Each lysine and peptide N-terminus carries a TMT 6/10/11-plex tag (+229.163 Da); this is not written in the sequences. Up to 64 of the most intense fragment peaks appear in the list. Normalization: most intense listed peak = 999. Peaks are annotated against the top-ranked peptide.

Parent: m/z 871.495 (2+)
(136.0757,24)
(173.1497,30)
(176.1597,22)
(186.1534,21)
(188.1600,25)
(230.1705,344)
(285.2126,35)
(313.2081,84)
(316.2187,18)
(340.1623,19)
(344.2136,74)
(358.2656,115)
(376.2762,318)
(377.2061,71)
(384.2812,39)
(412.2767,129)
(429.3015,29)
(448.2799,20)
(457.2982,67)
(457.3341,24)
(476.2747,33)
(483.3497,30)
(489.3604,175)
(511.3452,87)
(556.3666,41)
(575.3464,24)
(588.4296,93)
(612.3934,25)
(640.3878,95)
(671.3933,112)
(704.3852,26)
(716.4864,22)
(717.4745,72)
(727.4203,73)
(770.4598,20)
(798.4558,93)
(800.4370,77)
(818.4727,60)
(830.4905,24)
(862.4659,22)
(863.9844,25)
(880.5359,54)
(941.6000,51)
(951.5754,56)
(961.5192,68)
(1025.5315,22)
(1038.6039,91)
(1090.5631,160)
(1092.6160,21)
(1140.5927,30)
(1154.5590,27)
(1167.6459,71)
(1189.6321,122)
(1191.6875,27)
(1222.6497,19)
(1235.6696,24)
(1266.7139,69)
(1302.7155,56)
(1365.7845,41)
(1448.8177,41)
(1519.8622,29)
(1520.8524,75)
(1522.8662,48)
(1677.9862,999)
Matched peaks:
136.0757  immonium Y
230.1705  tag ion
358.2656  y1-H2O
376.2762  y1
377.2061  b1
412.2767  b2-CH4SO
448.2799  a2
476.2747  b2
489.3604  y2
511.3452  b3-CH4SO
575.3464  b3
588.4296  y3
640.3878  b4-CH4SO
704.3852  b4
717.4745  y4
727.4203  b5-CH4SO
798.4558  b6-CH4SO
880.5359  y5
951.5754  y6
961.5192  b7-CH4SO
1038.6039  y7
1090.5631  b8-CH4SO
1154.5590  b8
1167.6459  y8
1189.6321  b9-CH4SO
1266.7139  y9
1302.7155  b10-CH4SO
1365.7845  y10
Putative IDs:
1. M[Oxidation]VVESAYEVIK | almost certain
PTMs: oxidation on M1
Formula: C73[13C]8H134N14[15N]2O23S
Monoisotopic mass: 1740.9738 Da
Intensity explained: 53%
Bond coverage: 10 of 10
Residues whose order the peaks leave open: none

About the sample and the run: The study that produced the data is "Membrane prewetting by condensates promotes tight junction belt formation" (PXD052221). Species sampled: Canis lupus familiaris. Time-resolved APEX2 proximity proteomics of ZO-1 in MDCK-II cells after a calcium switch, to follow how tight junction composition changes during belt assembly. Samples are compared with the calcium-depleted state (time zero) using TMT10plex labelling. Sample details: strain: MDCK-II. Digestion: trypsin. Note that the instrument was Orbitrap Fusion Lumos.